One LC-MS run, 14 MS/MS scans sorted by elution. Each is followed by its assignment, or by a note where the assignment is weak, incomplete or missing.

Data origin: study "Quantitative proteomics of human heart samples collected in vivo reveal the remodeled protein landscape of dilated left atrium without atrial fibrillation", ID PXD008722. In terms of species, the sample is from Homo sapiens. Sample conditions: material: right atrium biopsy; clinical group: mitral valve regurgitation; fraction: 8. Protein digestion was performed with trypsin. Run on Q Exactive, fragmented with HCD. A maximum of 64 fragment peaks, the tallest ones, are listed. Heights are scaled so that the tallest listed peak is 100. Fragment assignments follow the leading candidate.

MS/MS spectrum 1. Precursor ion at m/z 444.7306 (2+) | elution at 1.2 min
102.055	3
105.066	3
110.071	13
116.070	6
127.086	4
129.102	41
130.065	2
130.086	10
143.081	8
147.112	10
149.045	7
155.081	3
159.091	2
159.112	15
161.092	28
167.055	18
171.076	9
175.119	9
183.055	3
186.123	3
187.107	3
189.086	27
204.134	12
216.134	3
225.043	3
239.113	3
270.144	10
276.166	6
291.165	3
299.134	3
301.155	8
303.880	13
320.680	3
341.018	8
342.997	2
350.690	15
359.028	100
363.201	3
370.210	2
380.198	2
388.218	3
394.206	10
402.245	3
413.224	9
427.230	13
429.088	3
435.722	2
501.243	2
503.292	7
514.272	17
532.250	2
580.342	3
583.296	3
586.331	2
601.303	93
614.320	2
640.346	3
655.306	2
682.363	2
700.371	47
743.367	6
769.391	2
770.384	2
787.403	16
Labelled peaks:
mz,ion
175.119,y1
276.166,y2
413.224,y3
514.272,y4
601.303,y5
301.155,y5^2+
700.371,y6
350.690,y6^2+
787.403,y7
394.206,y7^2+
189.086,b2
583.296,y5-H2O
682.363,y6-H2O
769.391,y7-H2O
770.384,y7-NH3
171.076,b2-H2O
270.144,b3-H2O
161.092,a2
435.722,p-H2O^2+
159.112,int. SV-CO
187.107,int. SV
239.113,int. TH
110.071,immonium H
Likeliest peptide: TSVSTHTR
Confidence in the match: firm
Runners-up: none close

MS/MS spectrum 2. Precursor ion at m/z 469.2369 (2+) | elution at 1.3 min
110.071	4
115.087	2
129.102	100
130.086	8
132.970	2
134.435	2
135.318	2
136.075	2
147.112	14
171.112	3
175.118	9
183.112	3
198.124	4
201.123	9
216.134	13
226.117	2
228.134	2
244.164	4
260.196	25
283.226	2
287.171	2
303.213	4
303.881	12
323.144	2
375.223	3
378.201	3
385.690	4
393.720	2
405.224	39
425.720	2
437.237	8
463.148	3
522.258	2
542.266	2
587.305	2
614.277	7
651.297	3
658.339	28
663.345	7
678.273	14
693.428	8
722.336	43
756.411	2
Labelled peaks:
mz,ion
147.112,y1
260.196,y2
375.223,y3
522.258,y4
651.297,y5
722.336,y6
425.720,y7^2+
216.134,b2
287.171,b3
678.273,b6
129.102,y1-H2O
130.086,y1-NH3
587.305,y5-CH4SO
658.339,y6-CH4SO
393.720,y7-CH4SO^2+
198.124,b2-H2O
614.277,b6-CH4SO
437.237,p-CH4SO^2+
463.148,int. AEM[Oxidation]D
Likeliest peptide: SKAEM[Oxidation]DLK
Confidence in the match: firm
Runners-up: none close

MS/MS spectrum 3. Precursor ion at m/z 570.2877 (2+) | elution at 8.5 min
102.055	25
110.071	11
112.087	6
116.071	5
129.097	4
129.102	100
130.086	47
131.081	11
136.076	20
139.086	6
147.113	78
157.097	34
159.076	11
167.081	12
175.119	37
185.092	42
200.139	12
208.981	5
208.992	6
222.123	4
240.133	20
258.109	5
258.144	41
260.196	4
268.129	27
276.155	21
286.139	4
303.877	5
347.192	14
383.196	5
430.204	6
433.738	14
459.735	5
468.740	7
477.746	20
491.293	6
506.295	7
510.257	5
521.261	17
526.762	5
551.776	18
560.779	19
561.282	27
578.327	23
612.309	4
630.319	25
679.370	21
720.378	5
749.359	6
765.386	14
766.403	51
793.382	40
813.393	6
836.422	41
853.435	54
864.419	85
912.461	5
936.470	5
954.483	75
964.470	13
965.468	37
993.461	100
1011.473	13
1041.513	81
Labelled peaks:
mz,ion
147.113,y1
276.155,y2
347.192,y3
510.257,y4
433.738,y7^2+
159.076,b2
430.204,b4
630.319,b6
793.382,b7
864.419,b8
993.461,b9
129.102,y1-H2O
130.086,y1-NH3
258.144,y2-H2O
964.470,y8-NH3
612.309,b6-H2O
131.081,a2
765.386,a7
836.422,a8
965.468,a9
561.282,p-H2O^2+
102.055,immonium E
112.087,immonium R-NH3
136.076,immonium Y
Likeliest peptide: SADRVTYAEK
Confidence in the match: firm
Runners-up: none close

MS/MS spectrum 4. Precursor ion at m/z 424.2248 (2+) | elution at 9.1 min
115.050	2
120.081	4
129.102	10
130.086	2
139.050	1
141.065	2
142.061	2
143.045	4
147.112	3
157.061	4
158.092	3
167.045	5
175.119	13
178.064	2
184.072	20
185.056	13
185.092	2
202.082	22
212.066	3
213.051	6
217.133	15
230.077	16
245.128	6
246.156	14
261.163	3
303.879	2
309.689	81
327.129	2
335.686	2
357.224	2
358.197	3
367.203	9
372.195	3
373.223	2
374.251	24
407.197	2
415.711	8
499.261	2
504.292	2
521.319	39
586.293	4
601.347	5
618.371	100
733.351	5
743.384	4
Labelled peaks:
mz,ion
175.119,y1
246.156,y2
374.251,y3
521.319,y4
261.163,y4^2+
618.371,y5
309.689,y5^2+
367.203,y6^2+
230.077,b2
327.129,b3
158.092,y1-NH3
357.224,y3-NH3
504.292,y4-NH3
601.347,y5-NH3
358.197,y6-H2O^2+
212.066,b2-H2O
213.051,b2-NH3
202.082,a2
415.711,p-NH3^2+
217.133,int. PF-CO
245.128,int. PF
373.223,int. PFK
120.081,immonium F
Likeliest peptide: NDPFKAR
Confidence in the match: firm
Runners-up: none close

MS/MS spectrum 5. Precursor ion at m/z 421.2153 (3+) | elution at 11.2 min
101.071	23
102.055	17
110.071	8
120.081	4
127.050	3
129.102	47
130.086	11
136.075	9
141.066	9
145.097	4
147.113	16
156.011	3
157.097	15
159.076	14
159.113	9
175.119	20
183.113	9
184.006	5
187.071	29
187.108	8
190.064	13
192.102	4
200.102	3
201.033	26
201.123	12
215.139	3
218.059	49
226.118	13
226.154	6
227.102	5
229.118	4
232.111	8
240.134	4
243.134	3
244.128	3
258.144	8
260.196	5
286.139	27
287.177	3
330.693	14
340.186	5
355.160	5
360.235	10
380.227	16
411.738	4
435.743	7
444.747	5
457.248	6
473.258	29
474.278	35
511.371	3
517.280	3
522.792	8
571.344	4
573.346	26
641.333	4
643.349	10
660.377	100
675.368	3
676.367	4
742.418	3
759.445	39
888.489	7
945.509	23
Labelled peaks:
mz,ion
175.119,y1
360.235,y3
474.278,y4
573.346,y5
287.177,y5^2+
660.377,y6
330.693,y6^2+
759.445,y7
380.227,y7^2+
888.489,y8
444.747,y8^2+
945.509,y9
473.258,y9^2+
522.792,y10^2+
218.059,b2
457.248,y4-NH3
643.349,y6-NH3
742.418,y7-NH3
435.743,y8-H2O^2+
190.064,a2
129.102,int. VG-CO
157.097,int. VG
159.076,int. GE-CO
159.113,int. VS-CO
187.071,int. GE
187.108,int. VS
201.123,int. EV-CO
229.118,int. EV
286.139,int. VGE
102.055,immonium E
Likeliest peptide: GC[Carbamidomethyl]VGEVSVNGKR
Confidence in the match: firm
Runners-up: none close

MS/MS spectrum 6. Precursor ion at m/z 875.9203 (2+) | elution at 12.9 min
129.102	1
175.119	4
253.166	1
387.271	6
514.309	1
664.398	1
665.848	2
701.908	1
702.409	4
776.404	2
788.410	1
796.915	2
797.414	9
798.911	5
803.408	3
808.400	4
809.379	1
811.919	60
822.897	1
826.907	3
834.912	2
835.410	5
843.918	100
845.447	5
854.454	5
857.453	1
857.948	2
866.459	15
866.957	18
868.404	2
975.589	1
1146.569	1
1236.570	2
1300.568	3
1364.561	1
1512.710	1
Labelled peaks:
mz,ion
175.119,y1
387.271,y3
1364.561,b12
253.166,b2-NH3
1300.568,b12-CH4SO
843.918,p-CH4SO^2+
Likeliest peptide: LRASNAM[Oxidation]M[Oxidation]NNNDLVR
Confidence in the match: tentative
Runners-up: none close

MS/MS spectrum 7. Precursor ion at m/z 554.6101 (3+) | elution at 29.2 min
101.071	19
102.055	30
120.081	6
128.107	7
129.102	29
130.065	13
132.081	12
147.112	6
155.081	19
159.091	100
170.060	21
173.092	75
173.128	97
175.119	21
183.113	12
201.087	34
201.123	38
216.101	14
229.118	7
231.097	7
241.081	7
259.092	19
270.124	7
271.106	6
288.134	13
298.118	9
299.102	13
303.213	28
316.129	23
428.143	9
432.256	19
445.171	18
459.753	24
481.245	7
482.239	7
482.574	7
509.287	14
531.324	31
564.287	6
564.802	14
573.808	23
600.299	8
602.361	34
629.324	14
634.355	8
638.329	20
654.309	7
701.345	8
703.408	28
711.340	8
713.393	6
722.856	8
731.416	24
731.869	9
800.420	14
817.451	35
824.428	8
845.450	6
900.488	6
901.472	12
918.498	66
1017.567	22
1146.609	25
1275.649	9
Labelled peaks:
mz,ion
175.119,y1
303.213,y2
432.256,y3
531.324,y4
602.361,y5
703.408,y6
817.451,y7
918.498,y8
459.753,y8^2+
1017.567,y9
509.287,y9^2+
1146.609,y10
573.808,y10^2+
1275.649,y11
638.329,y11^2+
201.087,b2
800.420,y7-NH3
900.488,y8-H2O
901.472,y8-NH3
564.802,y10-H2O^2+
629.324,y11-H2O^2+
722.856,y12-NH3^2+
173.092,a2
173.128,int. VT-CO
183.113,int. VT-H2O
201.123,int. VT
229.118,int. EV
231.097,int. EE-CO
241.081,int. EE-H2O
259.092,int. EE
288.134,int. EW-CO
298.118,int. EW-H2O
316.129,int. EW
445.171,int. EWE
102.055,immonium E
159.091,immonium W
Likeliest peptide: AEWEEVTNTAVEKR
Confidence in the match: firm
Runners-up: none close

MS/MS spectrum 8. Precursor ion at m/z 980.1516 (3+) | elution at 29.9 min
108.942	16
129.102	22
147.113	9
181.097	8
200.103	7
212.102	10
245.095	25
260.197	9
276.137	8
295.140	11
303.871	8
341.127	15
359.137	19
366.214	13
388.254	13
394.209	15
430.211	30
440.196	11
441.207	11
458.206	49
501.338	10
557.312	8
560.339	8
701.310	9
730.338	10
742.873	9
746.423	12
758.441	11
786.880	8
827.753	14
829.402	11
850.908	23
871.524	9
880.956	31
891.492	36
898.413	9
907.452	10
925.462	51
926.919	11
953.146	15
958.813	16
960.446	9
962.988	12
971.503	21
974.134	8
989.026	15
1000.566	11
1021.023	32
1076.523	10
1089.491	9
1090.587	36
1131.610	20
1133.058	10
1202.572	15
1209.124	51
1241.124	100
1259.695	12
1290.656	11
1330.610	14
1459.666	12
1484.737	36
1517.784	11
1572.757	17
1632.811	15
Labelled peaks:
mz,ion
147.113,y1
560.339,y5
891.492,y8
1484.737,y13
742.873,y13^2+
1021.023,y18^2+
1241.124,y22^2+
1290.656,y23^2+
245.095,b2
359.137,b3
458.206,b4
898.413,b8
129.102,y1-H2O
989.026,y18-CH4SO^2+
1209.124,y22-CH4SO^2+
181.097,b2-CH4SO
295.140,b3-CH4SO
341.127,b3-H2O
394.209,b4-CH4SO
440.196,b4-H2O
430.211,a4
958.813,p-CH4SO^3+
441.207,int. PNTQ
557.312,int. PAIM[Oxidation]K
Likeliest peptide: M[Oxidation]PNVPNTQPAIM[Oxidation]KPTEEHPAYTQIAK
Confidence in the match: good
Runners-up: none close
Probably mixed in: AQKDEEKMEIQEIQLK/2 at m/z 980.51, with b2 200.103, y2 260.197, y3 388.254, y4 501.338, b6 701.310, y6 758.441, b7 829.402, y7 871.524, b8 960.446, y8 1000.566, b9 1089.491, y9 1131.610, b10 1202.572, y10 1259.695, b12 1459.666, y12 1517.784, b13 1572.757, y13 1632.811

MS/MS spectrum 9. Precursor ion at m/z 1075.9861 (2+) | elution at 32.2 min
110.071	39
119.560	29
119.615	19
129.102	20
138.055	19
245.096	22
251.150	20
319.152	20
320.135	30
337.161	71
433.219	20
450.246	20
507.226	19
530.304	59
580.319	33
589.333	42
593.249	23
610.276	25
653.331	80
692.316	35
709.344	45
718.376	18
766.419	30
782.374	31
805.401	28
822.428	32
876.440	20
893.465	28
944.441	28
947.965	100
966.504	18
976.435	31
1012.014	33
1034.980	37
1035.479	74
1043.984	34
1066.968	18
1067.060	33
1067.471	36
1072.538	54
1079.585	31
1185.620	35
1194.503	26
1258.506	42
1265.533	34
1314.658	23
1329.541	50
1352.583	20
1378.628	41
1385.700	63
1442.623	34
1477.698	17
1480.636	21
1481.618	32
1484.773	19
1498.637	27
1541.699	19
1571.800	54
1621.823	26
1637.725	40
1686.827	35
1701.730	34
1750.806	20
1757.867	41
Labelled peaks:
mz,ion
653.331,y5
782.374,y6
1258.506,y10
1329.541,y11
1442.623,y12
1541.699,y13
1701.730,y14
976.435,y16^2+
337.161,b3
450.246,b4
610.276,b5
709.344,b6
822.428,b7
893.465,b8
1498.637,b13
129.102,y1-H2O
589.333,y5-CH4SO
718.376,y6-CH4SO
1194.503,y10-CH4SO
1378.628,y12-CH4SO
1477.698,y13-CH4SO
1637.725,y14-CH4SO
1750.806,y15-CH4SO
944.441,y16-CH4SO^2+
319.152,b3-H2O
320.135,b3-NH3
433.219,b4-NH3
593.249,b5-NH3
692.316,b6-NH3
805.401,b7-NH3
876.440,b8-NH3
1480.636,b13-H2O
1481.618,b13-NH3
1043.984,p-CH4SO^2+
1067.471,p-NH3^2+
245.096,int. PM[Oxidation]
251.150,int. HL
507.226,int. PM[Oxidation]YV
110.071,immonium H
Likeliest peptide: QAHLC[Carbamidomethyl]VLASNC[Carbamidomethyl]DEPM[Oxidation]YVK
Confidence in the match: firm
Runners-up: none close
Probably mixed in: KKHADSVAELGEQIDNLQR/2 at m/z 1076.06, with y4 530.304, b5 580.319, b7 766.419, b9 966.504, y9 1072.538, b10 1079.585, y10 1185.620, y11 1314.658, y12 1385.700, y13 1484.773, y14 1571.800, b15 1621.823, y15 1686.827, y16 1757.867

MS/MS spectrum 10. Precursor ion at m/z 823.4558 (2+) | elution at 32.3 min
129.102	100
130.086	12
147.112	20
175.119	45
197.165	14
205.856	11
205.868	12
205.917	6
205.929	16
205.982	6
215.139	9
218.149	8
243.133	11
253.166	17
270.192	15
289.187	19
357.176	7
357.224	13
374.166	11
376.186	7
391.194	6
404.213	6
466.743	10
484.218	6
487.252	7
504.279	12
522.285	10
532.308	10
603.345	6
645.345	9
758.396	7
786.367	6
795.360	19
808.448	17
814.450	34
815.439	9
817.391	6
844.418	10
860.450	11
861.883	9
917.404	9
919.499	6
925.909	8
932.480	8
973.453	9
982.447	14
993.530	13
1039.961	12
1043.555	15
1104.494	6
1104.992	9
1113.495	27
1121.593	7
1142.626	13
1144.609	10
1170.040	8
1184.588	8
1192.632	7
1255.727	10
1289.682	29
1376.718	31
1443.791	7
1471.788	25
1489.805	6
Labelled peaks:
mz,ion
175.119,y1
391.194,y3
504.279,y4
603.345,y5
993.530,y8
1121.593,y9
1192.632,y10
1289.682,y11
645.345,y11^2+
1376.718,y12
270.192,b2
357.224,b3
1043.555,b9
522.285,b9^2+
1142.626,b10
1471.788,b13
374.166,y3-NH3
487.252,y4-NH3
758.396,y13-NH3^2+
253.166,b2-NH3
1443.791,a13
814.450,p-H2O^2+
Likeliest peptide: LRSPAQYQVVLSER
Confidence in the match: firm
Runners-up: none close

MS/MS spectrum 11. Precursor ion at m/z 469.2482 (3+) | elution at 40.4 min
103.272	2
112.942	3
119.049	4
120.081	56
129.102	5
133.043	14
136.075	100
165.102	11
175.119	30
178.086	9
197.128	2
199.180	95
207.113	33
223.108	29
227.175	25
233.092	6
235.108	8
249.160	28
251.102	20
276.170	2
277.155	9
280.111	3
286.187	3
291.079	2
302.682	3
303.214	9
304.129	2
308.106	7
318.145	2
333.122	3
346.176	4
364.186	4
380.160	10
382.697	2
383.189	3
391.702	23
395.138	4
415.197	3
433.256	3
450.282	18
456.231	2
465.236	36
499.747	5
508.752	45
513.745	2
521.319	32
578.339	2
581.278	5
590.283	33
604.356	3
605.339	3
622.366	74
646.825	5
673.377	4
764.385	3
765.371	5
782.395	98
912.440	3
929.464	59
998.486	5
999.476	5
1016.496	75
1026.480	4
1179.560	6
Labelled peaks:
mz,ion
175.119,y1
303.214,y2
450.282,y3
521.319,y4
622.366,y5
782.395,y6
391.702,y6^2+
929.464,y7
465.236,y7^2+
1016.496,y8
508.752,y8^2+
1179.560,y9
590.283,y9^2+
646.825,y10^2+
227.175,b2
286.187,y2-NH3
433.256,y3-NH3
604.356,y5-H2O
605.339,y5-NH3
302.682,y5-H2O^2+
764.385,y6-H2O
765.371,y6-NH3
382.697,y6-H2O^2+
383.189,y6-NH3^2+
912.440,y7-NH3
456.231,y7-H2O^2+
998.486,y8-H2O
999.476,y8-NH3
499.747,y8-H2O^2+
581.278,y9-H2O^2+
199.180,a2
207.113,int. SF-CO
223.108,int. YS-CO
233.092,int. YS-H2O
235.108,int. SF
249.160,int. LY-CO
251.102,int. YS
276.170,int. FK
277.155,int. LY
280.111,int. FC[Carbamidomethyl]-CO
308.106,int. FC[Carbamidomethyl]
333.122,int. C[Carbamidomethyl]TA
346.176,int. LYS-H2O
364.186,int. LYS
395.138,int. SFC[Carbamidomethyl]
120.081,immonium F
133.043,immonium C(cam)
136.075,immonium Y
Likeliest peptide: ILYSFC[Carbamidomethyl]TAFKR
Confidence in the match: firm
Runners-up: none close

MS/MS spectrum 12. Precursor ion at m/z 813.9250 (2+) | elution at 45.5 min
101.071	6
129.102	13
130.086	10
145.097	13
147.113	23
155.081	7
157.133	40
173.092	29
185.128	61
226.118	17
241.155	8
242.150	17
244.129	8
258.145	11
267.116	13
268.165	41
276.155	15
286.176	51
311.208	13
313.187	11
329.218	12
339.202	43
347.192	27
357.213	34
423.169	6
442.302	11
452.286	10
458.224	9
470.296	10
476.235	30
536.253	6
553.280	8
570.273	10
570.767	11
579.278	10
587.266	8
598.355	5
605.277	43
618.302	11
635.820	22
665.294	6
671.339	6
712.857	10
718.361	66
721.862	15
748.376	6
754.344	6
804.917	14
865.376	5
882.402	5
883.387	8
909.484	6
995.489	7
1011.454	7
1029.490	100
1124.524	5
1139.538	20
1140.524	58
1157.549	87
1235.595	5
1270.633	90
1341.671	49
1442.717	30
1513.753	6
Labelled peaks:
mz,ion
1270.633,y9
635.820,y9^2+
1341.671,y10
671.339,y10^2+
1442.717,y11
721.862,y11^2+
185.128,b2
286.176,b3
357.213,b4
712.857,y11-H2O^2+
268.165,b3-H2O
339.202,b4-H2O
718.361,b12-NH3^2+
157.133,a2
329.218,a4
804.917,p-H2O^2+
145.097,int. TA-CO
155.081,int. TA-H2O
173.092,int. TA
242.150,int. LQ
101.071,immonium Q
Likeliest peptide: ALTAEVYFLQC[Carbamidomethyl]RR
Confidence in the match: good
Runners-up: none close

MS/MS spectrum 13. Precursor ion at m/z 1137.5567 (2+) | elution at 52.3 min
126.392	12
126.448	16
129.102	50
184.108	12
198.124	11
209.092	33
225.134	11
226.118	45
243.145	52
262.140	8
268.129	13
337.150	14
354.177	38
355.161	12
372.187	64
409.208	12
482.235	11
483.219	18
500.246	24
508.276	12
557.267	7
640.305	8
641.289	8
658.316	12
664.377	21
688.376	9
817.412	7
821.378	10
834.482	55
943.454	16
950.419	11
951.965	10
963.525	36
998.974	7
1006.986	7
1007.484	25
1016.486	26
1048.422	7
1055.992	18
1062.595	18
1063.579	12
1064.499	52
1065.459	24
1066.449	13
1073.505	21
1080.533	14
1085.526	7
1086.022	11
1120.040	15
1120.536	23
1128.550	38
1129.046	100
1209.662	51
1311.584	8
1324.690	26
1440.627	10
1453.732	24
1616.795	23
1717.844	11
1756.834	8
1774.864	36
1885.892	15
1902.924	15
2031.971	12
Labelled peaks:
mz,ion
262.140,y2
409.208,y3
508.276,y4
664.377,y5
834.482,y7
963.525,y8
1062.595,y9
1209.662,y10
1324.690,y11
1453.732,y12
1616.795,y13
1717.844,y14
1774.864,y15
1902.924,y16
951.965,y16^2+
2031.971,y17
1016.486,y17^2+
1080.533,y18^2+
243.145,b2
372.187,b3
500.246,b4
557.267,b5
658.316,b6
821.378,b7
950.419,b8
1311.584,b11
1440.627,b12
1006.986,b17^2+
1064.499,b18^2+
129.102,y1-H2O
1885.892,y16-NH3
943.454,y16-NH3^2+
1007.484,y17-H2O^2+
225.134,b2-H2O
226.118,b2-NH3
354.177,b3-H2O
355.161,b3-NH3
482.235,b4-H2O
483.219,b4-NH3
640.305,b6-H2O
641.289,b6-NH3
1048.422,b9-NH3
1055.992,b18-NH3^2+
1128.550,p-H2O^2+
1129.046,p-NH3^2+
Likeliest peptide: NKEQGTYEDFVEGLRVFDK
Confidence in the match: firm
Runners-up: none close

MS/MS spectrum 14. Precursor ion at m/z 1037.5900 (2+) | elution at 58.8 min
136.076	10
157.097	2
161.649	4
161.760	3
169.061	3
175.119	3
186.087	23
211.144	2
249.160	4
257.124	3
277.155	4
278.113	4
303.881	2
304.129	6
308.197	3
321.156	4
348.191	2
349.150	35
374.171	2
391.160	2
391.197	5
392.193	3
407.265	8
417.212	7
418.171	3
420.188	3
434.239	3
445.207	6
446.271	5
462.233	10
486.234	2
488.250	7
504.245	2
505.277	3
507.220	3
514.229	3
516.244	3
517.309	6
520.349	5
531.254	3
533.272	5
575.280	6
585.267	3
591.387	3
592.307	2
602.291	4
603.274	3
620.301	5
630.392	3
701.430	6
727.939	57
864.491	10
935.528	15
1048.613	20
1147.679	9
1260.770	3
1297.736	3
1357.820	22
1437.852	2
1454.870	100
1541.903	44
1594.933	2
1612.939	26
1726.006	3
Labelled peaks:
mz,ion
175.119,y1
446.271,y4
517.309,y5
630.392,y6
701.430,y7
864.491,y8
935.528,y9
1048.613,y10
1147.679,y11
1260.770,y12
1357.820,y13
1454.870,y14
727.939,y14^2+
1541.903,y15
1612.939,y16
186.087,b2
349.150,b3
462.233,b4
533.272,b5
620.301,b6
1437.852,y14-NH3
1594.933,y16-H2O
169.061,b2-NH3
445.207,b4-NH3
516.244,b5-NH3
602.291,b6-H2O
603.274,b6-NH3
321.156,a3
434.239,a4
505.277,a5
592.307,a6
211.144,int. PL
249.160,int. YL-CO
277.155,int. YL
278.113,int. NY
308.197,int. PPL
348.191,int. YLA
391.197,int. NYL
407.265,int. PPLV
520.349,int. PPLVI
591.387,int. PPLVIA
136.076,immonium Y
Likeliest peptide: ANYLASPPLVIAYAIAGTIR
Confidence in the match: firm
Runners-up: none close